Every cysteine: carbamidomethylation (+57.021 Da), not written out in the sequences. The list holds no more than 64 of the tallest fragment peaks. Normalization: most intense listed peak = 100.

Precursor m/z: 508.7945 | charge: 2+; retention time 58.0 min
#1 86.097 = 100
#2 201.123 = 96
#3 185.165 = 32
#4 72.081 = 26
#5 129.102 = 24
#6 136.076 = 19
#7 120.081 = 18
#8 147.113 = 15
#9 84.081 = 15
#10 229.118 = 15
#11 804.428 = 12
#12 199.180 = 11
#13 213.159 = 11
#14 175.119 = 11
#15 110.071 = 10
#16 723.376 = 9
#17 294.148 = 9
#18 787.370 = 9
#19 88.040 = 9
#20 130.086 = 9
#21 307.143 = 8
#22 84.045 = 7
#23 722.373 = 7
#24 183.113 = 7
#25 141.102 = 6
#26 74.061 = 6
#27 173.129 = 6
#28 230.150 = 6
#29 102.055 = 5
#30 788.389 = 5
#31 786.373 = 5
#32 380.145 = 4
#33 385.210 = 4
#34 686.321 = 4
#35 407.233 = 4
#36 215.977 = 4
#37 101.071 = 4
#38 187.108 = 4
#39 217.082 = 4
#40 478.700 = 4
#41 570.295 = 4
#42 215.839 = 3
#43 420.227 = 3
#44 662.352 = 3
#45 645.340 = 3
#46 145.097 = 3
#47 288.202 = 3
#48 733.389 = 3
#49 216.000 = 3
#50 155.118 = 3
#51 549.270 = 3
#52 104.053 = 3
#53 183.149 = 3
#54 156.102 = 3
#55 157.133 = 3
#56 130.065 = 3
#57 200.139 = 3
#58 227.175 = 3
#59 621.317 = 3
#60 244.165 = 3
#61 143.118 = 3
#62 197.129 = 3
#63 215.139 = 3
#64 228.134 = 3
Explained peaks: y1 = 147.11 | y2 = 307.14 | y3 = 420.23 | y4 = 549.27 | y5 = 662.35 | y6 = 733.39 | y7 = 804.43 | b2 = 213.16 | y1-H2O = 129.10 | y1-NH3 = 130.09 | a2 = 185.17 | internal AALE = 385.21 | V immonium = 72.08 | E-H2O immonium = 84.05 | K-NH3 immonium = 84.08 | L/I immonium = 86.10 | E immonium = 102.06
Ranked matches:
  LVAALEICK	99%
Modified residues: only the fixed ones; Share of listed intensity explained: 44%; Stretches of unproven order: L1-V2

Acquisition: Digest: trypsin. Instrument: Q Exactive HF-X; fragmentation: HCD.